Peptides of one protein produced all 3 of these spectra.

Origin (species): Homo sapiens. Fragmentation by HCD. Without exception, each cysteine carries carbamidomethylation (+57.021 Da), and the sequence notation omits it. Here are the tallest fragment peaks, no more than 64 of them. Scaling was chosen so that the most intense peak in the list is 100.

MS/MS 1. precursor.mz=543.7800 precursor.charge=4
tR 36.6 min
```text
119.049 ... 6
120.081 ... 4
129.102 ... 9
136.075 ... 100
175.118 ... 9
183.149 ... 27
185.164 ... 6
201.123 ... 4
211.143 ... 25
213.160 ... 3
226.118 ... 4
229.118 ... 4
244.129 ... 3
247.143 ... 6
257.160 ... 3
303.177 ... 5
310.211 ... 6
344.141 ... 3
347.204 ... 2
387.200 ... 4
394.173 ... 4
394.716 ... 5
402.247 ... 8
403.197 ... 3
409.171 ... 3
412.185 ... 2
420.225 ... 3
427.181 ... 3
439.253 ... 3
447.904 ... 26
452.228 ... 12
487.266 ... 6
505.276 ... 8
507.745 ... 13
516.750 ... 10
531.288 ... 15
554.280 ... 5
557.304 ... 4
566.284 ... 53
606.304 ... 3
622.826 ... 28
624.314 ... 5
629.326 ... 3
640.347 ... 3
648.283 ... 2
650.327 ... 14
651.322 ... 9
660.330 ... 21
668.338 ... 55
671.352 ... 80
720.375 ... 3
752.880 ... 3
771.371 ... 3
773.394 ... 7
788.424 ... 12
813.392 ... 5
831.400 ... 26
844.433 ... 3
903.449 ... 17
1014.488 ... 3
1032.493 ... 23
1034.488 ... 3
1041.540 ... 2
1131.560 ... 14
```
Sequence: KQFTYYPLVEDKEEVQR
How sure: 99%
Other contenders: n/a
Peak annotations: 136.075 imm Y, 671.352 y11²⁺, 668.338 b5, 566.284 y9²⁺, 622.826 y10²⁺, 183.149 internal-PL-CO, 831.400 b6, 447.904 y11³⁺, 211.143 internal-PL, 1032.493 y8, 660.330 y5, 903.449 y7, 531.288 y4, 1131.560 y9, 650.327 b5-H2O, 507.745 y8-H2O²⁺, 788.424 y6, 452.228 y7²⁺, 516.750 y8²⁺, 175.118 y1, 505.276 b4, 402.247 y3, 185.164 internal-LV-CO, 487.266 b4-H2O, 310.211 internal-PLV, 303.177 y2, 813.392 b6-H2O, 554.280 internal-PLVED, 394.716 y6²⁺, 201.123 internal-VE-CO, 120.081 b2-H2O²⁺, 387.200 b3-NH3, 229.118 internal-VE, 394.173 internal-FTY-H2O, 213.160 internal-LV, 244.129 internal-DK, 640.347 a5, 439.253 internal-PLVE, 752.880 y12²⁺, 257.160 b2, 1014.488 y8-H2O, 344.141 internal-VED, 1041.540 b8, 412.185 internal-FTY

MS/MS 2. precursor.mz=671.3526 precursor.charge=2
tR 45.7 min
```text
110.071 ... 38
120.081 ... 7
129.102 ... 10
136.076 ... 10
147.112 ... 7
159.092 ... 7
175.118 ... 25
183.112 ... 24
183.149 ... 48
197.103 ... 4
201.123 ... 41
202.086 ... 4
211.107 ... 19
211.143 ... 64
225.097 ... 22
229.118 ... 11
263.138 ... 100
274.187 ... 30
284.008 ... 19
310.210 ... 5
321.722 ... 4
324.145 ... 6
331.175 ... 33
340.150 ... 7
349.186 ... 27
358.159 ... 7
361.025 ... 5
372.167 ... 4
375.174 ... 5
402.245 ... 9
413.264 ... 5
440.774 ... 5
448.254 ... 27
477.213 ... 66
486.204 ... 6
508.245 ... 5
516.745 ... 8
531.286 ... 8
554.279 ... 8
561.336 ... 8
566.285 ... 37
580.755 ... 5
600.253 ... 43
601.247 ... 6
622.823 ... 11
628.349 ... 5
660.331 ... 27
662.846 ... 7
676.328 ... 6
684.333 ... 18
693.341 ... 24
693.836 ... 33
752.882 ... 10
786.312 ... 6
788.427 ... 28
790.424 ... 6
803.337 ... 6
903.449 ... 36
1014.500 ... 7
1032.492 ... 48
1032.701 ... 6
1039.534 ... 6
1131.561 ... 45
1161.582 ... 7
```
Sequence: PLVEDKEEVQR
How sure: 99%
Other contenders: n/a
Peak annotations: 211.143 b2, 183.149 a2, 1032.492 y8, 1131.561 y9, 566.285 y9²⁺, 903.449 y7, 788.427 y6, 660.331 y5, 175.118 y1, 622.823 y10²⁺, 402.245 y3, 531.286 y4, 554.279 b5, 516.745 y8²⁺, 662.846 prec-NH3²⁺, 340.150 internal-EEV-H2O, 358.159 internal-EEV, 1039.534 b9, 310.210 b3, 508.245 y8-NH3²⁺

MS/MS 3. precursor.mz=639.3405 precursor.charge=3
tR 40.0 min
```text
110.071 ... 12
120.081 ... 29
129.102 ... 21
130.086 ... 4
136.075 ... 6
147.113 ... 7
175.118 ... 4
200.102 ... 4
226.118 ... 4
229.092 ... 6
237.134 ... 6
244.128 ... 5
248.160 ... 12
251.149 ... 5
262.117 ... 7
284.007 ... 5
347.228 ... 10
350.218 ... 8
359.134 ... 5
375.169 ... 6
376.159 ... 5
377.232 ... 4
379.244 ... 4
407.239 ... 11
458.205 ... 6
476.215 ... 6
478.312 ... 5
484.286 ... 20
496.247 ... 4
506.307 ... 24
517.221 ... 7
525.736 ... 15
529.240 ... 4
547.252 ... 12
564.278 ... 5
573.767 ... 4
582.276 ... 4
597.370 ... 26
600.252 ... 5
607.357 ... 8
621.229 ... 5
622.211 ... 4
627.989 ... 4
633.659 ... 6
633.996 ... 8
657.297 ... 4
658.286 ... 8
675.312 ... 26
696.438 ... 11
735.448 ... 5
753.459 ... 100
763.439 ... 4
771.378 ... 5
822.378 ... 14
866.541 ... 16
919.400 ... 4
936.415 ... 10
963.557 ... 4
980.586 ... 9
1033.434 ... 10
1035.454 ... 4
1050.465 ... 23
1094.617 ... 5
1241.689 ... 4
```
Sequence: KDMTAQFNNLGVLHVTK
How sure: 99%
Other contenders: n/a
Peak annotations: 753.459 y7, 120.081 imm F, 597.370 y5, 675.312 b6, 1050.465 b9, 129.102 y1-H2O, 484.286 y4, 866.541 y8, 525.736 b9²⁺, 822.378 b7, 547.252 b5, 110.071 imm H, 248.160 y2, 696.438 y6, 407.239 internal-GVLH, 936.415 b8, 347.228 y3, 1033.434 b9-NH3, 980.586 y9, 633.996 prec-NH3³⁺ isotope, 658.286 b6-NH3, 350.218 internal-VLH, 147.113 y1, 517.221 b9-NH3²⁺, 262.117 internal-FN, 237.134 internal-HV, 476.215 b4, 633.659 prec-NH3³⁺, 375.169 b3, 229.092 internal-NN, 458.205 b4-H2O, 251.149 internal-LH, 244.128 b2, 376.159 internal-FNN, 735.448 y7-H2O, 582.276 b10²⁺, 226.118 b2-H2O, 130.086 y1-NH3, 657.297 b6-H2O, 919.400 b8-NH3, 377.232 y7²⁺, 1241.689 y11, 529.240 b5-H2O, 573.767 b10-NH3²⁺, 963.557 y9-NH3, 200.102 internal-AQ

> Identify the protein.
Nuclear factor NF-kappa-B p100 subunit (NFKB2, Q00653).

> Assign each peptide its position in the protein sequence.
KDMTAQFNNLGVLHVTK (127-143), KQFTYYPLVEDKEEVQR (321-337), PLVEDKEEVQR (327-337).

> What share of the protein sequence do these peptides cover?
Of 900 residues, they cover 34 (4%).